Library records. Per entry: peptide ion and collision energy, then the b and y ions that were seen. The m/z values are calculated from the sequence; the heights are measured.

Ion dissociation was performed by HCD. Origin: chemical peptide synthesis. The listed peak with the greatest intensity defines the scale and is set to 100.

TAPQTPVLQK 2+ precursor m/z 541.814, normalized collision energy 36
147.113 → 62 [y1]
173.092 → 37 [b2]
275.171 → 21 [y2]
388.255 → 38 [y3]
455.771 → 60 [y8^2]
584.377 → 100 [y5]
685.424 → 94 [y6]
813.483 → 29 [y7]
910.536 → 35 [y8]

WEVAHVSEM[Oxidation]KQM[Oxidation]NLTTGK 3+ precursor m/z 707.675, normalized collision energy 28
147.113 → 25 [y1]
204.134 → 37 [y2]
305.182 → 34 [y3]
316.129 → 100 [b2]
406.230 → 30 [y4]
415.198 → 31 [b3]
454.729 → 6 [y8^2]
486.235 → 8 [b4]
592.294 → 17 [y10^2]
623.294 → 32 [b5]
633.357 → 11 [y6]
671.316 → 12 [b11^2]
700.331 → 26 [y12^2]
722.362 → 20 [b6]
749.866 → 33 [y13^2]
780.392 → 15 [y7]
809.394 → 7 [b7]
818.395 → 40 [y14^2]
853.914 → 63 [y15^2]
858.398 → 12 [b14^2]
903.448 → 72 [y16^2]
908.451 → 14 [y8]
938.437 → 13 [b8]
959.445 → 10 [b16^2]
967.969 → 35 [y17^2]
1085.472 → 13 [b9]

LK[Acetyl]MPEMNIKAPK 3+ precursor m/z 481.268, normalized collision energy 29
147.113 → 9 [y1]
244.166 → 22 [y2]
284.197 → 58 [b2]
315.203 → 11 [y3]
335.716 → 1 [y6^2]
401.236 → 4 [y7^2]
415.237 → 21 [b3]
443.298 → 11 [y4]
465.758 → 5 [y8^2]
512.290 → 1 [b4]
514.284 → 100 [y9^2]
556.382 → 6 [y5]
579.804 → 62 [y10^2]
641.333 → 8 [b5]
664.857 → 9 [y11^2]
670.425 → 11 [y6]
772.373 → 1 [b6]
801.465 → 15 [y7]
886.416 → 1 [b7]
930.508 → 12 [y8]
1027.560 → 25 [y9]

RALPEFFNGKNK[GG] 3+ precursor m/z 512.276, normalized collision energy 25
219.645 → 3 [b4^2]
252.150 → 1 [y3^2]
261.156 → 8 [y1]
280.661 → 2 [y4^2]
284.166 → 6 [b5^2]
337.683 → 4 [y5^2]
341.230 → 21 [b3]
357.700 → 7 [b6^2]
375.199 → 8 [y2]
411.217 → 11 [y6^2]
431.235 → 3 [b7^2]
484.751 → 5 [y7^2]
488.256 → 2 [b8^2]
503.294 → 9 [y3]
516.767 → 2 [b9^2]
560.315 → 37 [y4]
567.325 → 95 [b5]
637.836 → 7 [b11^2]
674.358 → 60 [y5]
714.393 → 100 [b6]
821.426 → 25 [y6]
861.462 → 20 [b7]
968.495 → 5 [y7]
975.505 → 2 [b8]

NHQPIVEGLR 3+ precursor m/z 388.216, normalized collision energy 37
175.119 → 44 [y1]
252.109 → 100 [b2]
288.203 → 4 [y2]
345.224 → 49 [y3]
380.168 → 93 [b3]
474.267 → 51 [y4]
477.220 → 15 [b4]
573.336 → 52 [y5]
590.305 → 5 [b5]
686.420 → 1 [y6]

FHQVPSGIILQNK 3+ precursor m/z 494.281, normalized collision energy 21
147.113 → 1 [y1]
251.653 → 5 [y4^2]
261.156 → 6 [y2]
285.135 → 3 [b2]
305.161 → 5 [b5^2]
308.195 → 47 [y5^2]
348.677 → 4 [b6^2]
364.737 → 7 [y6^2]
377.188 → 13 [b7^2]
389.214 → 23 [y3]
393.248 → 3 [y7^2]
413.193 → 5 [b3]
433.730 → 46 [b8^2]
485.290 → 15 [y9^2]
490.272 → 17 [b9^2]
502.298 → 90 [y4]
512.262 → 24 [b4]
546.814 → 5 [b10^2]
610.843 → 1 [b11^2]
615.382 → 100 [y5]
696.346 → 6 [b6]
728.466 → 5 [y6]
753.368 → 53 [b7]
785.488 → 7 [y7]
866.452 → 59 [b8]
872.520 → 5 [y8]
979.536 → 8 [b9]

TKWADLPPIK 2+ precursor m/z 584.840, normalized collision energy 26
147.113 → 7 [y1]
230.150 → 48 [b2]
357.250 → 4 [y3]
406.719 → 3 [b7^2]
416.229 → 16 [b3]
454.302 → 32 [y4]
470.269 → 2 [y8^2]
487.266 → 4 [b4]
534.316 → 9 [y9^2]
567.386 → 26 [y5]
602.293 → 11 [b5]
682.413 → 10 [y6]
715.377 → 10 [b6]
753.451 → 29 [y7]
812.430 → 2 [b7]
939.530 → 100 [y8]
1022.567 → 5 [b9]

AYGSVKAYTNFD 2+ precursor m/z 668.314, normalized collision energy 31
134.045 → 12 [y1]
235.108 → 67 [b2]
281.113 → 100 [y2]
379.161 → 16 [b4]
478.230 → 10 [b5]
496.204 → 4 [y4]
601.796 → 7 [b11^2]
606.325 → 30 [b6]
677.362 → 24 [b7]
840.425 → 27 [b8]
858.399 → 18 [y7]
941.473 → 32 [b9]
957.468 → 9 [y8]
1055.516 → 69 [b10]
1101.521 → 48 [y10]

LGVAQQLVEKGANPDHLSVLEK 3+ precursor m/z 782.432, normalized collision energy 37
147.113 → 66 [y1]
171.113 → 77 [b2]
270.181 → 100 [b3]
276.155 → 50 [y2]
341.218 → 50 [b4]
389.239 → 58 [y3]
413.245 → 27 [y7^2]
469.277 → 21 [b5]
488.308 → 16 [y4]
519.285 → 16 [y9^2]
575.340 → 65 [y5]
597.336 → 14 [b6]
640.336 → 5 [y12^2]
688.424 → 35 [y6]
704.383 → 20 [y13^2]
710.420 → 8 [b7]
760.907 → 7 [b15^2]
768.904 → 14 [y14^2]
818.439 → 17 [y15^2]
825.483 → 59 [y7]
829.436 → 10 [b16^2]
874.981 → 18 [y16^2]
939.010 → 8 [y17^2]
940.510 → 20 [y8]
1037.563 → 67 [y9]
1038.558 → 54 [y19^2]
1116.603 → 8 [y21^2]
1151.605 → 21 [y10]
1222.643 → 9 [y11]
1279.664 → 45 [y12]
1407.759 → 18 [y13]
1520.807 → 6 [b15]
1536.802 → 10 [y14]